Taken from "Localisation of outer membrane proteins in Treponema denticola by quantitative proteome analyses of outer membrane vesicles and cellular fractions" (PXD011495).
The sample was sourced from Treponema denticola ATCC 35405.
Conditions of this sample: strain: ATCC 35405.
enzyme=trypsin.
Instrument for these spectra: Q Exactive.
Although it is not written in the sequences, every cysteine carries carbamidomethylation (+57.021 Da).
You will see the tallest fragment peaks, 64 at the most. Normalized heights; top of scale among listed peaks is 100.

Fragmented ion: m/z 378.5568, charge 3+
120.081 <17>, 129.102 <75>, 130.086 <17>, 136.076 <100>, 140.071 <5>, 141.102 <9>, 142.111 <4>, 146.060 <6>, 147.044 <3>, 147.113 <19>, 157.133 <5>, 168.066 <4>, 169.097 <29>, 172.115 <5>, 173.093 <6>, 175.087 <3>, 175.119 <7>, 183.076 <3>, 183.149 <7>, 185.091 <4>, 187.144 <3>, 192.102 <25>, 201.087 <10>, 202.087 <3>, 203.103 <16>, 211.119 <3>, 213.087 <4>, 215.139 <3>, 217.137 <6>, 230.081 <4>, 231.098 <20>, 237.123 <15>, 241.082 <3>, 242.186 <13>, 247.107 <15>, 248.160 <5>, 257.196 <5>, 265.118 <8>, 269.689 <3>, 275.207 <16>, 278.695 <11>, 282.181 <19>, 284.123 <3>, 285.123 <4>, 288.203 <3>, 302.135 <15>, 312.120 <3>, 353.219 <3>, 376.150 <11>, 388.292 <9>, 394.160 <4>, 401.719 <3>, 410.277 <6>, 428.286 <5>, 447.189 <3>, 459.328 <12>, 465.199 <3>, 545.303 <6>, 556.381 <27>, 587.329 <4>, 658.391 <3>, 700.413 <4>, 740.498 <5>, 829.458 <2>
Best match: YTEALPALKK, confident, 99%
Modifications: none
Elemental formula: C53H88N12O15
Share of listed intensity explained: 76%
Bond coverage: 8 of 9
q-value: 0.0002
Neutral mass: 1132.649 Da
Stretches of unproven order: Y1-T2
Assigned peaks:
129.10 → y1-H2O
130.09 → y1-NH3
136.08 → imm Y
141.10 → internal PA-CO
147.11 → y1
169.10 → internal PA
173.09 → internal EA-CO
183.08 → internal EA-H2O
201.09 → internal EA
203.10 → internal TE-CO
213.09 → internal TE-H2O
231.10 → internal TE
237.12 → a2
242.19 → internal LK
247.11 → b2-H2O
257.20 → y2-H2O
265.12 → b2
275.21 → y2
278.70 → y5²⁺
282.18 → internal ALP
284.12 → internal TEA-H2O
302.14 → internal TEA
353.22 → internal ALPA
376.15 → b3-H2O
388.29 → y3
394.16 → b3
410.28 → internal PALK
447.19 → b4-H2O
459.33 → y4
465.20 → b4
556.38 → y5
740.50 → y7